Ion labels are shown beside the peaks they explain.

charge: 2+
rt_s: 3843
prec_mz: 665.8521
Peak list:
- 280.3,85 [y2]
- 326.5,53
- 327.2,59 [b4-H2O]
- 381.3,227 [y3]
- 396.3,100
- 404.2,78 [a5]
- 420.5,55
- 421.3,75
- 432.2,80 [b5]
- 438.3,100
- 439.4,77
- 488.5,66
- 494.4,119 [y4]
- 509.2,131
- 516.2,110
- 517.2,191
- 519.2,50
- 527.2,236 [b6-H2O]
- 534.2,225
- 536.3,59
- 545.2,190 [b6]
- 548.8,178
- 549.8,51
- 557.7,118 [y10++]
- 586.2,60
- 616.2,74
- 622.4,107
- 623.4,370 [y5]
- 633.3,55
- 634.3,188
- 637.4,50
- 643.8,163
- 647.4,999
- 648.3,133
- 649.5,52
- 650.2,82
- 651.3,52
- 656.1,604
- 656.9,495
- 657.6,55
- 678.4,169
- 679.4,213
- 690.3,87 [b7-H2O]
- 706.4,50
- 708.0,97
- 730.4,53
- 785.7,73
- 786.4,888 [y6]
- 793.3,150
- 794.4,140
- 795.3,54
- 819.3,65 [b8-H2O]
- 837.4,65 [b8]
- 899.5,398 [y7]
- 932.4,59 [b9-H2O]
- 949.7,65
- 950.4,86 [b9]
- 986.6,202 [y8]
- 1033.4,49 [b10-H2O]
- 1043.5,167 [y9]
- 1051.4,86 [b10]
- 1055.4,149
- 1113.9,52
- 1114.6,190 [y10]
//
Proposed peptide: TDAGSLYELTVR[Label:13C(6)]
Confidence: 0.99
Other possibilities: n/a
PTMs: a heavy SILAC label on R12

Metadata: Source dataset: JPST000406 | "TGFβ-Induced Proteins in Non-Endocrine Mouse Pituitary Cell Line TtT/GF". The sample was obtained from Mus musculus. Conditions of this sample: strain: TtT/GF; material: cultured cells; silac mix: vehicle (light) and SB431542 TGFβ receptor I inhibitor (heavy); fraction: fraction 3. The proteins had been digested by trypsin. The mass spectrometer used for acquisition was LTQ Orbitrap. Fragment masses are of low resolution, good to about 0.5 m/z.